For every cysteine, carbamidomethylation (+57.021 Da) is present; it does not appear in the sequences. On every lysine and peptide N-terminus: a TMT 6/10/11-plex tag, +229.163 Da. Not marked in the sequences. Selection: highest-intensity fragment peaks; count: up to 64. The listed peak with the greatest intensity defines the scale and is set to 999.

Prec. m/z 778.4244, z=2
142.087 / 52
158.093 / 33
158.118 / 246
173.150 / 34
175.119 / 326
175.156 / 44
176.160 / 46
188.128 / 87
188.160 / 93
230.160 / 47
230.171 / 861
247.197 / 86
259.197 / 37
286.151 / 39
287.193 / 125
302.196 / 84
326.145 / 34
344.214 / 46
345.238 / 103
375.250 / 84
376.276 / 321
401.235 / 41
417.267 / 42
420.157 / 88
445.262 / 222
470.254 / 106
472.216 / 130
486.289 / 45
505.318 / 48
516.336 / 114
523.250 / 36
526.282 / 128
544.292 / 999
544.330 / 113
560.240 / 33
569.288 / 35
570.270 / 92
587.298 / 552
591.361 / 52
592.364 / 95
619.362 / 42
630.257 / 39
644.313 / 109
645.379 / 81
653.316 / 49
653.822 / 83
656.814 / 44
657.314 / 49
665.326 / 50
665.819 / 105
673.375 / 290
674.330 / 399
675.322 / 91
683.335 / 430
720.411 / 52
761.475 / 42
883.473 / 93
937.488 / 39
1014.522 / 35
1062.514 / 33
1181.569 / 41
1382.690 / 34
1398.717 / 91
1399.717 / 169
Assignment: GGTVEYTNEK [very strong, 99%]
Modifications: only the fixed ones
Calculated monoisotopic mass: 1554.8295 Da
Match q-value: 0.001
Stretches of unproven order: none
Peak labels: 230.171 intact tag; 259.197 a1; 287.193 b1; 344.214 b2; 376.276 y1; 417.267 a3; 445.262 b3; 505.318 y2; 516.336 a4; 544.330 b4; 619.362 y3; 645.379 a5; 673.375 b5; 720.411 y4; 883.473 y5; 937.488 b7

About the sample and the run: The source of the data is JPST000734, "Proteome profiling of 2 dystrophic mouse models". The sample derives from Mus musculus. Conditions of this sample: strain: C57BL/6 background; material: tibialis anterior muscle; health: mixed: healthy and Duchenne muscular dystrophy models; time: 16 weeks of age; multiplexed genotypes: wild type, mdx, mdx52 (3 mice each); fraction: IEF fraction 57. Peptides were generated by digestion with trypsin. Tandem mass spectra were obtained on Q Exactive by means of HCD fragmentation.